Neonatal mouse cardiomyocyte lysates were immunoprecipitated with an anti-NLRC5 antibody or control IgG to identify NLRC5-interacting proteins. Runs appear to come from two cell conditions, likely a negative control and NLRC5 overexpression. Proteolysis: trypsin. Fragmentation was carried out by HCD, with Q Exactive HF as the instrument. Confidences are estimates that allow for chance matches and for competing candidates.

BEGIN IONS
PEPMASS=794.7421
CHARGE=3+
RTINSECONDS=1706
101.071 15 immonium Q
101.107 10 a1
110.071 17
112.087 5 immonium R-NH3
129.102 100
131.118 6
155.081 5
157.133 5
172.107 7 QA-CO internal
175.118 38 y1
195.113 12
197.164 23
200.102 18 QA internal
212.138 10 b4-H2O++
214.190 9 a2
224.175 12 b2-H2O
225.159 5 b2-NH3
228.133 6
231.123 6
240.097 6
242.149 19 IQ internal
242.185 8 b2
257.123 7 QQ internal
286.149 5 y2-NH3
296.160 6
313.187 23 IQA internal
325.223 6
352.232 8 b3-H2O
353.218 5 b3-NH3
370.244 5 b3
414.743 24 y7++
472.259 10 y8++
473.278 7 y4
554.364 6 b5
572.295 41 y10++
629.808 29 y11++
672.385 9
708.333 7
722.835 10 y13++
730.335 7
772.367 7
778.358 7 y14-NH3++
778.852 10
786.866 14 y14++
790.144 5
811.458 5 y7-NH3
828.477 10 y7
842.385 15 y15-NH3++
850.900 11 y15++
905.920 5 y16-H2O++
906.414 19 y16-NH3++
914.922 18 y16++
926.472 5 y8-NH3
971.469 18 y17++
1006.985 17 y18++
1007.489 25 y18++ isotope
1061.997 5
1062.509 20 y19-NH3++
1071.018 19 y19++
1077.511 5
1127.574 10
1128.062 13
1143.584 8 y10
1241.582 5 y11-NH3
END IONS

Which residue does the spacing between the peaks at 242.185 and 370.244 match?
The match is glutamine (Q): gap 128.059, residue mass 128.059.

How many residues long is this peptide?
21 residues in total.

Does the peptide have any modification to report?
No.

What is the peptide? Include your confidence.
1. KIQALQQQADDAEDRAQGLQR (near certain)

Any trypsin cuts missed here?
Yes, 2; the enzyme did not cut after K1 and R15.

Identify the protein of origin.
Tropomyosin alpha-4 chain (Tpm4, Q6IRU2), residues 13 to 33.